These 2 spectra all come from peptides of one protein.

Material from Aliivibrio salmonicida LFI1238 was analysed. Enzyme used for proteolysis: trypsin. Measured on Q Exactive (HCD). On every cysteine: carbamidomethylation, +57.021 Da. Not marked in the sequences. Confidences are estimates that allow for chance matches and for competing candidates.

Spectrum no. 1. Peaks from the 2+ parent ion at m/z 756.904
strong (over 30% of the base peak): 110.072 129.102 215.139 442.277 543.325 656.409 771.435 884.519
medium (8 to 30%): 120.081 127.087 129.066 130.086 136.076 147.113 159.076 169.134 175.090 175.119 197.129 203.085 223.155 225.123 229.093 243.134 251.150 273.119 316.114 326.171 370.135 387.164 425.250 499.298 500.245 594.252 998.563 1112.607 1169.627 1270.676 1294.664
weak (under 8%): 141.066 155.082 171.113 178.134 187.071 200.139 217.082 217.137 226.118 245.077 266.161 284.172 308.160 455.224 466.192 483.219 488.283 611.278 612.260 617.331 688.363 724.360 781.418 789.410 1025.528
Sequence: EITGNNIDITPGIR, 99%
Peak assignments: y1 175.119 | y4 442.277 | y5 543.325 | y6 656.409 | y7 771.435 | y8 884.519 | y9 998.563 | y10 1112.607 | y11 1169.627 | y12 1270.676 | b2 243.134 | y4-NH3 425.250 | b2-H2O 225.123 | b3-H2O 326.171 | b6-H2O 611.278 | b6-NH3 612.260 | b7-H2O 724.360 | a2 215.139 | int(PG-CO) 127.087 | int(TG-H2O) 141.066 | int(PG) 155.082 | int(TG) 159.076 | int(GI) 171.113 | int(NN) 229.093 | int(TGN) 273.119 | int(TGNN) 387.164

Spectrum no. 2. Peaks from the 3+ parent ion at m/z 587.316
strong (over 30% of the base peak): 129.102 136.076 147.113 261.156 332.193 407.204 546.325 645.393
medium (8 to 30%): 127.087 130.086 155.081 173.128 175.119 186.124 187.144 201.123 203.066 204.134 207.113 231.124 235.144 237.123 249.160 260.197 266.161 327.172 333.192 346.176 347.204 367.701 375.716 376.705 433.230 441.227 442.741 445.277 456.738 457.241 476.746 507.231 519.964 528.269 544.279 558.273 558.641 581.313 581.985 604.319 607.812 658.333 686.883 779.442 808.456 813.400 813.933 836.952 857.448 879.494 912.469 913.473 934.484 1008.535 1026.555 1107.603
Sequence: SN[Deamidated]GKHKVEAYVTIAGGK, 99%
Peak assignments: y1 147.113 | y2 204.134 | y3 261.156 | y4 332.193 | y5 445.277 | y6 546.325 | y7 645.393 | y8 808.456 | y9 879.494 | y10 1008.535 | y11 1107.603 | y13²⁺ 686.883 | y15²⁺ 779.442 | y15³⁺ 519.964 | y16²⁺ 836.952 | b2 203.066 | b6²⁺ 327.172 | b7²⁺ 376.705 | b8²⁺ 441.227 | b9²⁺ 476.746 | b10²⁺ 558.273 | b11²⁺ 607.812 | b12²⁺ 658.333 | y1-H2O 129.102 | y1-NH3 130.086 | y2-H2O 186.124 | b5-H2O 507.231 | b7-H2O²⁺ 367.701 | parent-H2O³⁺ 581.313 | int(VT-CO) 173.128 | int(VT) 201.123 | int(KH) 266.161 | imm(Y) 136.076

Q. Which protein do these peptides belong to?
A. Ribosome-associated inhibitor A (raiA, B6EGD2).

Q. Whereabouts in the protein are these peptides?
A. EITGNNIDITPGIR (4-17), SNGKHKVEAYVTIAGGK (46-62).

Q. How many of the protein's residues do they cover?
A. 31 of 120 amino acid residues (26%).